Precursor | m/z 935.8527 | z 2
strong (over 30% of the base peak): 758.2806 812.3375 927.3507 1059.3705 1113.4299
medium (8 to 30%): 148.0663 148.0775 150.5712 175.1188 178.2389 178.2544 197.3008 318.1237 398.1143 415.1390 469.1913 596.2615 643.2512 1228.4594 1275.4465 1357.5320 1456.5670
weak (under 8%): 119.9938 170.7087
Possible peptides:
- C(pyrocam)RDVEDGEDSEFNC(cam)R 70%
- another sequence or form 30%
Peak identities: y(1) (175.12); y(2)-NH3 (318.12); b(3)-NH3 (398.11); b(3) (415.14); y(4) (596.26); b(5) (643.25); b(6) (758.28); y(6) (812.34); b(9) (1059.37); y(9) (1113.43); y(10) (1228.46); b(11) (1275.45); y(12) (1456.57)

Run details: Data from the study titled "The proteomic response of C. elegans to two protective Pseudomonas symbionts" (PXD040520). The sample material stems from Caenorhabditis elegans. Sample details: material: whole body; genotype: wild type; treatment: Pseudomonas lurida MYb11; time: 12 h post L4 (young adult); medium: peptone-free medium plates. enzyme=trypsin. Fragmentation was carried out by HCD, with Orbitrap Fusion Lumos as the instrument.